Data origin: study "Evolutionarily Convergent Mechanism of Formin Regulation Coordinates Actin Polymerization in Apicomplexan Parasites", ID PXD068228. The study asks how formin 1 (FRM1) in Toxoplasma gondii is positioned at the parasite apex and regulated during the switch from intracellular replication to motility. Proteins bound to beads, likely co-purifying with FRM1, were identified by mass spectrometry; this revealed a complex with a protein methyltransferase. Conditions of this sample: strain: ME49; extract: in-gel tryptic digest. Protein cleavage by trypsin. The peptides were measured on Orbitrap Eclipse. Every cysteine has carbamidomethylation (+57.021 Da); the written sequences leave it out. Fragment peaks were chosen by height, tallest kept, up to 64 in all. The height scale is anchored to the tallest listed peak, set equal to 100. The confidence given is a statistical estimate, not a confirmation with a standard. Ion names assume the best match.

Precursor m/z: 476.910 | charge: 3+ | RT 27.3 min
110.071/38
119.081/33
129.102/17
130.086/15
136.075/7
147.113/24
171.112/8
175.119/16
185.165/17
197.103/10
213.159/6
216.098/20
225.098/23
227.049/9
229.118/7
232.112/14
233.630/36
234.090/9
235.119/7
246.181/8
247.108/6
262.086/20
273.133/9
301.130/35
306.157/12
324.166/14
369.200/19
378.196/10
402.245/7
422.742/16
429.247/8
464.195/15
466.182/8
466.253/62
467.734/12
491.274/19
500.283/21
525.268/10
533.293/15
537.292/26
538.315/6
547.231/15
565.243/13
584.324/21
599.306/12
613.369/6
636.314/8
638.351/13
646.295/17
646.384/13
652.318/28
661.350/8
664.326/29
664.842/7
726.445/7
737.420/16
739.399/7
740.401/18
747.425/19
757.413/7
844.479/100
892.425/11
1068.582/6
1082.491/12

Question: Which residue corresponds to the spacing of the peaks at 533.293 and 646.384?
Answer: Delta = 113.091; match: leucine or isoleucine (L/I) (residue mass 113.084).

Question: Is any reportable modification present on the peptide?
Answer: None to report.

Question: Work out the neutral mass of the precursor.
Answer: (m/z − 1.00728) × 3 = 1427.708 Da.

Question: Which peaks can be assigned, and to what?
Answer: 147.113 (y1); 246.181 (y2); 533.293 (y5); 646.384 (y6); 747.425 (y7); 844.479 (y8); 422.742 (y8^2); 491.274 (y9^2); 1068.582 (y10); 584.324 (y11^2); 262.086 (b2); 129.102 (y1-H2O); 130.086 (y1-NH3); 234.090 (a2); 306.157 (internal VSH-H2O); 324.166 (internal VSH); 599.306 (internal PTLSEA); 110.071 (imm H)

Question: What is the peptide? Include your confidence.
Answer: TCVSHPTLSEAVK - confident
Probably co-isolated: YHYTVIDAPGHR [z=3] - 175.119 (y1); 301.130 (b2); 369.200 (y3); 464.195 (b3); 466.253 (y4); 537.292 (y5); 565.243 (b4); 652.318 (y6); 892.425 (b7)